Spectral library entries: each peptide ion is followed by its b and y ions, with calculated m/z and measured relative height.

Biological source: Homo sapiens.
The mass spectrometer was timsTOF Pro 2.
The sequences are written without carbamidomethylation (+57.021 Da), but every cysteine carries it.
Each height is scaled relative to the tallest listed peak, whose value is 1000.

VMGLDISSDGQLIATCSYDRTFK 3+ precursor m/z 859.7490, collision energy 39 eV
mz: 1089.01 | intensity: 1000 | label: y19^2
mz: 974.96 | intensity: 901 | label: y17^2
mz: 975.45 | intensity: 756 | label: b10
mz: 1031.50 | intensity: 756 | label: y18^2
mz: 1174.07 | intensity: 722 | label: y21^2
mz: 538.75 | intensity: 432 | label: y8^2
mz: 401.22 | intensity: 423 | label: b4
mz: 681.33 | intensity: 361 | label: y11^2
mz: 288.14 | intensity: 358 | label: b3
mz: 589.27 | intensity: 358 | label: y9^2
mz: 830.41 | intensity: 358 | label: y14^2
mz: 887.93 | intensity: 355 | label: y15^2
mz: 737.87 | intensity: 349 | label: y12^2
mz: 716.36 | intensity: 336 | label: b7
mz: 231.12 | intensity: 330 | label: b2
mz: 1145.55 | intensity: 330 | label: y20^2
mz: 516.25 | intensity: 324 | label: b5
mz: 629.33 | intensity: 318 | label: b6
mz: 666.36 | intensity: 259 | label: y5
mz: 931.44 | intensity: 247 | label: y16^2
mz: 1177.53 | intensity: 231 | label: y9
mz: 916.45 | intensity: 225 | label: y7
mz: 551.33 | intensity: 216 | label: y4
mz: 801.90 | intensity: 210 | label: y13^2
mz: 1103.50 | intensity: 185 | label: b11
mz: 829.42 | intensity: 170 | label: y6
mz: 1216.59 | intensity: 151 | label: b12
mz: 1092.01 | intensity: 127 | label: b20^2
mz: 1239.59 | intensity: 120 | label: y22^2
mz: 1076.48 | intensity: 71 | label: y8
mz: 1248.57 | intensity: 31 | label: y10

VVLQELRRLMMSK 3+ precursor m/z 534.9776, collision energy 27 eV
mz: 702.89 | intensity: 1000 | label: y11^2
mz: 752.43 | intensity: 545 | label: y12^2
mz: 646.35 | intensity: 220 | label: y10^2
mz: 728.91 | intensity: 133 | label: b12^2
mz: 517.80 | intensity: 64 | label: y8^2
mz: 497.81 | intensity: 61 | label: b8^2
mz: 685.39 | intensity: 57 | label: b11^2
mz: 582.32 | intensity: 57 | label: y9^2
mz: 619.87 | intensity: 43 | label: b10^2
mz: 365.19 | intensity: 41 | label: y3
mz: 609.31 | intensity: 33 | label: y5
mz: 312.23 | intensity: 24 | label: b3
mz: 765.41 | intensity: 21 | label: y6
mz: 1238.74 | intensity: 21 | label: b10

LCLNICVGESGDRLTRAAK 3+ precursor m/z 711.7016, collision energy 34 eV
mz: 760.39 | intensity: 1000 | label: y14^2
mz: 930.49 | intensity: 997 | label: y17^2
mz: 816.93 | intensity: 738 | label: y15^2
mz: 873.95 | intensity: 628 | label: y16^2
mz: 501.25 | intensity: 566 | label: b4
mz: 1010.51 | intensity: 561 | label: y18^2
mz: 387.21 | intensity: 490 | label: b3
mz: 815.52 | intensity: 442 | label: y7
mz: 680.37 | intensity: 414 | label: y13^2
mz: 630.84 | intensity: 375 | label: y12^2
mz: 274.12 | intensity: 324 | label: b2
mz: 614.33 | intensity: 302 | label: b5
mz: 537.80 | intensity: 228 | label: y10^2
mz: 1059.50 | intensity: 206 | label: b9
mz: 873.43 | intensity: 169 | label: b7
mz: 930.45 | intensity: 163 | label: b8
mz: 408.26 | intensity: 127 | label: y7^2